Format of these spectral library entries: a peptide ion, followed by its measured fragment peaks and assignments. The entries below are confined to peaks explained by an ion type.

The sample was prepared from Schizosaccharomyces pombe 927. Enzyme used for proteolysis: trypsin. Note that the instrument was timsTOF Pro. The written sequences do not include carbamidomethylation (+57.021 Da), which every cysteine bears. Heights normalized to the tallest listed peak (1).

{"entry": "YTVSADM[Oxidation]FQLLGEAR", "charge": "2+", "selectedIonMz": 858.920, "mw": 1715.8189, "peakList": {"246.154": [0.22, "y2"], "247.108": [0.39, "b2-H2O"], "265.116": [0.13, "b2"], "346.172": [0.14, "b3-H2O"], "364.192": [0.15, "b3"], "432.221": [0.72, "y4"], "433.210": [0.46, "b4-H2O"], "451.217": [0.21, "b4"], "545.302": [1.00, "y5"], "658.391": [0.74, "y6"], "694.860": [0.19, "y13-CH4SO(2+)"], "726.857": [0.17, "y13(2+)"], "786.447": [0.74, "y7"], "933.513": [0.23, "y8"], "1080.554": [0.27, "y9"], "1195.578": [0.32, "y10"], "1266.603": [0.26, "y11"], "1289.653": [0.36, "y12-CH4SO"], "1553.760": [0.14, "y14"]}}
Estimated confidence: very high, 99%

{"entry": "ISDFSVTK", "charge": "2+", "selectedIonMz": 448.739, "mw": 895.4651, "peakList": {"332.124": [0.31, "SDF-H2O internal"], "350.132": [0.34, "SDF internal"], "434.261": [0.21, "y4"], "435.226": [0.08, "FSVT internal"], "563.322": [0.08, "y5-H2O"], "581.332": [0.46, "y5"], "678.338": [0.10, "y6-H2O"], "696.354": [0.79, "y6"], "765.374": [0.11, "y7-H2O"], "783.391": [1.00, "y7"]}}
Estimated confidence: very high, 99%

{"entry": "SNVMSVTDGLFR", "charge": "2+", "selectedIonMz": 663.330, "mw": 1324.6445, "peakList": {"301.152": [0.18, "b3"], "432.188": [0.06, "b4"], "492.293": [0.39, "y4"], "519.225": [0.09, "b5"], "607.321": [0.26, "y5"], "691.348": [0.05, "y6-NH3"], "708.370": [0.71, "y6"], "807.431": [0.37, "y7"], "894.471": [1.00, "y8"], "1025.510": [0.26, "y9"]}}
Estimated confidence: very high, 99%